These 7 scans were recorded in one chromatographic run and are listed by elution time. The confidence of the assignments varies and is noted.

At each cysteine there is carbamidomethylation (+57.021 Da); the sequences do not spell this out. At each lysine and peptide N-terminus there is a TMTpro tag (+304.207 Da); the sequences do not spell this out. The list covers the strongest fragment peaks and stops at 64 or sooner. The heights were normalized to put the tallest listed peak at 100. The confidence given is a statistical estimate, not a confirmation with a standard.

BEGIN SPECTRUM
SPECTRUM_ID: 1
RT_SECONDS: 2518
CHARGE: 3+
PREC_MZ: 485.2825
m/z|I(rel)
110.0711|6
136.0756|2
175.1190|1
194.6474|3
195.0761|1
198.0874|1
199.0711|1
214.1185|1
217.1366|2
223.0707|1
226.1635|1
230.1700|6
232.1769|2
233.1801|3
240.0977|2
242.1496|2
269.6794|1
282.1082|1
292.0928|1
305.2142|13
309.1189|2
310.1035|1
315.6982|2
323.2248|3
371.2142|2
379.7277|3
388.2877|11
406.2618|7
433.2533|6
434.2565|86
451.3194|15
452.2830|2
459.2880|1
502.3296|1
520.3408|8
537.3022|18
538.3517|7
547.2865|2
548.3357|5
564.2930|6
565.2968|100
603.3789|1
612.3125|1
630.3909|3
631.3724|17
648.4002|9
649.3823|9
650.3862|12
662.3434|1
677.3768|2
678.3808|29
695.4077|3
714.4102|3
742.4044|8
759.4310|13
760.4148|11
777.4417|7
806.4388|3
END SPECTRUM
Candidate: no confident match

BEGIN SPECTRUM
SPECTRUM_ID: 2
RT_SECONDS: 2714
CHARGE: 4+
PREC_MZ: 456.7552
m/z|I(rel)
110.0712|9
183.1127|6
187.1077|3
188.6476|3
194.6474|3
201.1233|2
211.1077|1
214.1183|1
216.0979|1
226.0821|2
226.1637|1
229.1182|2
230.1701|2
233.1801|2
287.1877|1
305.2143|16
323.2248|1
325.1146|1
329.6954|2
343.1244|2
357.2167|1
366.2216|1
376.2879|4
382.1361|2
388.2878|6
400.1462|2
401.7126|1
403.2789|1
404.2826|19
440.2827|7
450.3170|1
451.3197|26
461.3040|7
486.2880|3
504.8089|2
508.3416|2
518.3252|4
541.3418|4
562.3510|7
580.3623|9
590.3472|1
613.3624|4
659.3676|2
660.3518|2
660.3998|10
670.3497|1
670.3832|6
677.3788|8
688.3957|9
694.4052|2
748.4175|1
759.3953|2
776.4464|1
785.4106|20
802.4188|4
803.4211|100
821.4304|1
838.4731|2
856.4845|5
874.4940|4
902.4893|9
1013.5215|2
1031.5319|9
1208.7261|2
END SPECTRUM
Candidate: VGGT[Dehydrated]SDVEVNEK
Estimated confidence: about even, 55%
Other contenders: VGGTS[Dehydrated]DVEVNEK, less likely, 35%; another sequence or form, less likely, 10%
These differ only in where the modification sits.
From protein: 60 kDa heat shock protein, mitochondrial (Hspd1, P63039)
Annotation under the best match: 201.1233 [int. VE-CO]; 211.1077 [int. VE-H2O]; 214.1183 [int. VN]; 226.1637 [y1++]; 229.1182 [int. VE]; 305.2143 [intact tag]; 343.1244 [int. GT[Dehydrated]SD]; 376.2879 [a1]; 404.2826 [b1]; 451.3197 [y1]; 461.3040 [b2]; 518.3252 [b3]; 562.3510 [y2-H2O]; 580.3623 [y2]; 660.3998 [a5]; 670.3832 [b5-H2O]; 677.3788 [y3-NH3]; 688.3957 [b5]; 694.4052 [y3]; 776.4464 [y4-NH3]; 785.4106 [b6-H2O]; 803.4211 [b6]; 874.4940 [a7]; 902.4893 [b7]; 1013.5215 [b8-H2O]; 1031.5319 [b8]

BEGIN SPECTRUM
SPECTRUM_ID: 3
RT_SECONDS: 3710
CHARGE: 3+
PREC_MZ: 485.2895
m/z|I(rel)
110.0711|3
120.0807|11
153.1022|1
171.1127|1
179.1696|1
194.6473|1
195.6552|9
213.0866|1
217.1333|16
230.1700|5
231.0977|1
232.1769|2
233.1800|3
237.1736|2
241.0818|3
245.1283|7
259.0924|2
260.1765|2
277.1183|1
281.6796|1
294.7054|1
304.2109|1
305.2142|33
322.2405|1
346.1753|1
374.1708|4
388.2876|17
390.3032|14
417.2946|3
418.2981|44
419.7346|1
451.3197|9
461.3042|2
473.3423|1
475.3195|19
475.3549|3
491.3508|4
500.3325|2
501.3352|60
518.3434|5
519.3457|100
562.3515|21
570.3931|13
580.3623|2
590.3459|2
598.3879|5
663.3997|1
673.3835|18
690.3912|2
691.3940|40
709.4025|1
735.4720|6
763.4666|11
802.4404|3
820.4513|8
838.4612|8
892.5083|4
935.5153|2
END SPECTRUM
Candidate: ITPFEE[Dehydrated]K
Estimated confidence: more likely than not, 80%
Other contenders: ITPFE[Dehydrated]EK, less likely, 5%
These differ only in where the modification sits.
Annotation under the best match: 120.0807 [immonium F]; 213.0866 [int. EE[Dehydrated]-CO]; 217.1333 [int. PF-CO]; 241.0818 [int. EE[Dehydrated]]; 245.1283 [int. PF]; 277.1183 [int. FE]; 281.6796 [y2++]; 305.2142 [intact tag]; 346.1753 [int. TPF]; 374.1708 [int. PFE]; 390.3032 [a1]; 418.2981 [b1]; 419.7346 [y4++]; 451.3197 [y1]; 491.3508 [a2]; 501.3352 [b2-H2O]; 519.3457 [b2]; 562.3515 [y2]; 598.3879 [b3-H2O]; 673.3835 [y3-H2O]; 691.3940 [y3]; 735.4720 [a4]; 763.4666 [b4]; 820.4513 [y4-H2O]; 838.4612 [y4]; 892.5083 [b5]; 935.5153 [y5]

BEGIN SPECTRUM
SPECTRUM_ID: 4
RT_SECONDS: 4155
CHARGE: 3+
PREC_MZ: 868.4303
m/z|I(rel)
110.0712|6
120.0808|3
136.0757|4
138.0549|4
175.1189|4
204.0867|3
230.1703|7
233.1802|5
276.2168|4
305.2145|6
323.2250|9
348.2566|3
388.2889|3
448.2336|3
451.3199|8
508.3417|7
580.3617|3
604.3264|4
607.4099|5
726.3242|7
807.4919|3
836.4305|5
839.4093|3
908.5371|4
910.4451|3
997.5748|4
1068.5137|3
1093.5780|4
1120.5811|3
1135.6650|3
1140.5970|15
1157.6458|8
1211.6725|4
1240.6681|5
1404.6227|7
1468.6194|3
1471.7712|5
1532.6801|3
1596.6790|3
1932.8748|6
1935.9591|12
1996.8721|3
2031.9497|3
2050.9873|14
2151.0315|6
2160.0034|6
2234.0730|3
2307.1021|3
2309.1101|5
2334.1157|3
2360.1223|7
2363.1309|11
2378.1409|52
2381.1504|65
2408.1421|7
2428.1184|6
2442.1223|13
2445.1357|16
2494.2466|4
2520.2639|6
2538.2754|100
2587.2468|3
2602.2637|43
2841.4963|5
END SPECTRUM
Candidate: M[Oxidation]TDSFTEQADQVTAEVGK with a sodium ion in place of a proton (+21.982 Da); the site is not settled
Estimated confidence: about even, 40%
Other contenders: another sequence or form, about even, 60%
Annotation: 120.0808 [immonium F]; 305.2145 [intact tag]; 451.3199 [y1]; 508.3417 [y2]; 604.3264 [b3-CH4SO]; 607.4099 [y3]; 807.4919 [y5]; 908.5371 [y6]; 1068.5137 [b7-CH4SO]; 1135.6650 [y8]; 1404.6227 [b10-CH4SO]; 1468.6194 [b10]; 1471.7712 [y11]; 1532.6801 [b11-CH4SO]; 1596.6790 [b11]; 1932.8748 [b15-CH4SO]; 1935.9591 [y15]; 1996.8721 [b15]; 2031.9497 [b16-CH4SO]; 2050.9873 [y16]

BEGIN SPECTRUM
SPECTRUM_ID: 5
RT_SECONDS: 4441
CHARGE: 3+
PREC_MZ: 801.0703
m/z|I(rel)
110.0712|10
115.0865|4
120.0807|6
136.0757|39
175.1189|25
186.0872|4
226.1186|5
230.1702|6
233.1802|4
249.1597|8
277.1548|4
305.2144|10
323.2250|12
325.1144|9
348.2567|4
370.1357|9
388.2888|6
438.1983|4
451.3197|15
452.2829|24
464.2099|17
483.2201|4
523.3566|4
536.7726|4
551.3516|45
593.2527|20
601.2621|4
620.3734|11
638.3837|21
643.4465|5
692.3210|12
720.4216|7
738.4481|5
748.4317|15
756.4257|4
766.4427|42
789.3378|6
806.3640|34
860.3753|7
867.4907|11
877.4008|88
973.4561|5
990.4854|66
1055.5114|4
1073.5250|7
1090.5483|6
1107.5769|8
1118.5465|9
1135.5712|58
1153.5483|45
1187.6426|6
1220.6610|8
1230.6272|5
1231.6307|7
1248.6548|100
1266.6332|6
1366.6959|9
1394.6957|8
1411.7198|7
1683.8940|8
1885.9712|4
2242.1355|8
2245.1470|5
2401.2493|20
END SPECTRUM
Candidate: FVSQTN[Ammonia-loss]GNLYIANVESSDR
Estimated confidence: about even, 40%
Other contenders: FVSQTNGN[Ammonia-loss]LYIANVESSDR, less likely, 35%; another sequence or form, less likely, 25%
These differ only in where the modification sits.
Annotation under the best match: 120.0807 [immonium F]; 136.0757 [immonium Y]; 175.1189 [y1]; 186.0872 [int. AN]; 249.1597 [int. LY-CO]; 277.1548 [int. LY]; 305.2144 [intact tag]; 370.1357 [int. TN[Ammonia-loss]GN]; 452.2829 [b1]; 464.2099 [y4]; 523.3566 [a2]; 551.3516 [b2]; 593.2527 [y5]; 620.3734 [b3-H2O]; 638.3837 [b3]; 692.3210 [y6]; 738.4481 [a4]; 748.4317 [b4-H2O]; 766.4427 [b4]; 789.3378 [y7-NH3]; 806.3640 [y7]; 860.3753 [y8-NH3]; 867.4907 [b5]; 877.4008 [y8]; 973.4561 [y9-NH3]; 990.4854 [y9]; 1107.5769 [a8]; 1118.5465 [b8-NH3]; 1135.5712 [b8]; 1153.5483 [y10]; 1220.6610 [a9]; 1231.6307 [b9-NH3]; 1248.6548 [b9]; 1266.6332 [y11]; 1394.6957 [b10-NH3]; 1411.7198 [b10]

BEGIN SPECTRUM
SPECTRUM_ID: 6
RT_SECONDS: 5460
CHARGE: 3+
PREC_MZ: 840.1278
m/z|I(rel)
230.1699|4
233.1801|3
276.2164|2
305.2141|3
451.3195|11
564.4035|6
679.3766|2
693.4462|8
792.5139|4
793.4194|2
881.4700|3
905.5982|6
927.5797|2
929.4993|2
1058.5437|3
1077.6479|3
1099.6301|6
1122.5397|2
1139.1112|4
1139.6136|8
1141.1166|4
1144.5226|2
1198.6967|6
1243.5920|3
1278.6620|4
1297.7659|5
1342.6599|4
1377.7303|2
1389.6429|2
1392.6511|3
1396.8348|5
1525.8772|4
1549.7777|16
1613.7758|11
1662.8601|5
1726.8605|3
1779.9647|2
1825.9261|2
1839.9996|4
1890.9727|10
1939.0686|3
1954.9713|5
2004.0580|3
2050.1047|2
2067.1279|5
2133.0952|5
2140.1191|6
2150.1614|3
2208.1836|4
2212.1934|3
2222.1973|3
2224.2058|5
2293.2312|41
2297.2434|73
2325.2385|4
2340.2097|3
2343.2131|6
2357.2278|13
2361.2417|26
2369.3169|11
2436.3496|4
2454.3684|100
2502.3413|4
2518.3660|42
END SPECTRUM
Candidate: M[Oxidation]QVNAEEVVVGDLVEIK + a sodium ion in place of a proton (+21.982 Da) (site open)
Estimated confidence: highly likely, 90%
From protein: Sodium/potassium-transporting ATPase subunit alpha-3 (Atp1a3, P06687)
Annotation: 305.2141 [intact tag]; 451.3195 [y1]; 564.4035 [y2]; 679.3766 [b3]; 693.4462 [y3]; 792.5139 [y4]; 793.4194 [b4]; 905.5982 [y5]; 929.4993 [b6-CH4SO]; 1077.6479 [y7]; 1144.5226 [b7]; 1243.5920 [b8]; 1278.6620 [b9-CH4SO]; 1342.6599 [b9]; 1377.7303 [b10-CH4SO]; 1525.8772 [y11]; 1549.7777 [b12-CH4SO]; 1613.7758 [b12]; 1662.8601 [b13-CH4SO]; 1726.8605 [b13]; 1825.9261 [b14]; 1839.9996 [y14]; 1890.9727 [b15-CH4SO]; 1939.0686 [y15]; 1954.9713 [b15]; 2004.0580 [b16-CH4SO]; 2050.1047 [y16-NH3]; 2067.1279 [y16]; 2518.3660 [p]

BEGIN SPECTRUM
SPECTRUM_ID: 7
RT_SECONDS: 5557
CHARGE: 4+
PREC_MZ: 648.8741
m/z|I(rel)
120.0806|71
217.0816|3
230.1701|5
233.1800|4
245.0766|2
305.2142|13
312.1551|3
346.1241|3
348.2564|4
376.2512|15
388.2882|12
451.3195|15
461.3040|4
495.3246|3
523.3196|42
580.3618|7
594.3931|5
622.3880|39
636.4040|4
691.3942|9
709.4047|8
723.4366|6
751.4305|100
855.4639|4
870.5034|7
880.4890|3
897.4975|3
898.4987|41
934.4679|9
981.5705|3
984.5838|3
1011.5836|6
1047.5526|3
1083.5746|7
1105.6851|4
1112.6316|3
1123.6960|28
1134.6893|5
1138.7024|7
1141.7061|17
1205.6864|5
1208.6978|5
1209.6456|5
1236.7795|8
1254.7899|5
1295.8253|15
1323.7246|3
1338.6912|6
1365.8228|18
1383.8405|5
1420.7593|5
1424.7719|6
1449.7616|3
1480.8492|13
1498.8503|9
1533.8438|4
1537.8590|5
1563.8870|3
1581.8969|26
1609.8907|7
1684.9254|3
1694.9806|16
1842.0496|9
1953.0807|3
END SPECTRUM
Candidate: AFVEFLTD[Dehydrated]EIKEEK
Estimated confidence: about even, 55%
Other contenders: AFVEFLT[Dehydrated]DEIKEEK, less likely, 15%; AFVEFLTDE[Dehydrated]IKEEK, less likely, 15%
These differ only in where the modification sits.
From protein: Complement component 1 Q subcomponent-binding protein, mitochondrial (C1qbp, O35796)
Annotation under the best match: 120.0806 [immonium F]; 305.2142 [intact tag]; 312.1551 [int. LTD[Dehydrated]]; 348.2564 [a1]; 376.2512 [b1]; 451.3195 [y1]; 495.3246 [a2]; 523.3196 [b2]; 580.3618 [y2]; 594.3931 [a3]; 622.3880 [b3]; 691.3942 [y3-H2O]; 709.4047 [y3]; 723.4366 [a4]; 751.4305 [b4]; 870.5034 [a5]; 880.4890 [b5-H2O]; 898.4987 [b5]; 1011.5836 [b6]; 1112.6316 [b7]; 1123.6960 [y4-H2O]; 1141.7061 [y4]; 1209.6456 [b8]; 1236.7795 [y5-H2O]; 1254.7899 [y5]; 1338.6912 [b9]; 1365.8228 [y6-H2O]; 1383.8405 [y6]; 1480.8492 [y7]; 1563.8870 [y8-H2O]; 1581.8969 [y8]; 1694.9806 [y9]; 1842.0496 [y10]; 1953.0807 [y11-H2O]

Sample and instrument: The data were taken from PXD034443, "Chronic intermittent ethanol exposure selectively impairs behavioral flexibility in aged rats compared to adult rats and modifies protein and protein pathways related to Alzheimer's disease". Species of origin: Rattus norvegicus. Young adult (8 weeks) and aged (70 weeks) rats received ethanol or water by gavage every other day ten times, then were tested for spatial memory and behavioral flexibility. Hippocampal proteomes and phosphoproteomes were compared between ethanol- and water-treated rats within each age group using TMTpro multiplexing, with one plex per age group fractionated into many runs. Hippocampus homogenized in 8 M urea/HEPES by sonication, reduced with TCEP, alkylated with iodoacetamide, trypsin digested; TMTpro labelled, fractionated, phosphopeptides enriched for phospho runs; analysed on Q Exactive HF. Protein cleavage by trypsin. The instrument used was Q Exactive HF.